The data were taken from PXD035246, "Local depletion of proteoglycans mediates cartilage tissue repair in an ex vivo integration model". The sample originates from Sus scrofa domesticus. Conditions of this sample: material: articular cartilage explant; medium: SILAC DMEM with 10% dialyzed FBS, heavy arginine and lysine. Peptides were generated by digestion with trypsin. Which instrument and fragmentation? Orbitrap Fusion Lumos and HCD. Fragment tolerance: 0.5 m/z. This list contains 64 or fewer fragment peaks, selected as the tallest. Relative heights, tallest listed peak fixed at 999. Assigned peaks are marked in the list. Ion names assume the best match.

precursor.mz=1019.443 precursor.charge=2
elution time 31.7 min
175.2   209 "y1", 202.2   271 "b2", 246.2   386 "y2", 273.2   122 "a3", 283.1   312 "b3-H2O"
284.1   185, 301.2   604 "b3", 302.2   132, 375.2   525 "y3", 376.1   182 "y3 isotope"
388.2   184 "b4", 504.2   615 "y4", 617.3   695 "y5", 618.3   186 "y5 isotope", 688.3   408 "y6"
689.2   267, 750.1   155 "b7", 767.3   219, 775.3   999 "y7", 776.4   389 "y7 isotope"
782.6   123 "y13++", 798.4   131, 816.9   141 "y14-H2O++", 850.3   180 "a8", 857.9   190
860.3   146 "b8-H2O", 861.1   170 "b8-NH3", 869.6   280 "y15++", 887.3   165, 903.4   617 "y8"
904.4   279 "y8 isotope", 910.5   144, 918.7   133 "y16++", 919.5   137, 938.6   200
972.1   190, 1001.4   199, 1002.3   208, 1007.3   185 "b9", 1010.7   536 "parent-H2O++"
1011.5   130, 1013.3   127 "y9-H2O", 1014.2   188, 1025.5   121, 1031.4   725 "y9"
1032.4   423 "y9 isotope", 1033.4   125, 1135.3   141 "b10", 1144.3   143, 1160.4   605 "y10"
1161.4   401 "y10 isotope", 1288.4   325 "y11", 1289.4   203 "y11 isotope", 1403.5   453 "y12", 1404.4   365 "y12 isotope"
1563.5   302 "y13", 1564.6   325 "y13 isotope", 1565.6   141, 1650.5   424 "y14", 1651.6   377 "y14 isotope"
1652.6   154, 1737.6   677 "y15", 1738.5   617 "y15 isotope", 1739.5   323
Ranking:
1. NSVSSC(cam)DQEQQSALEEAR: 99%
Calculated monoisotopic mass: 2036.8705 Da | Bonds covered: 16 of 17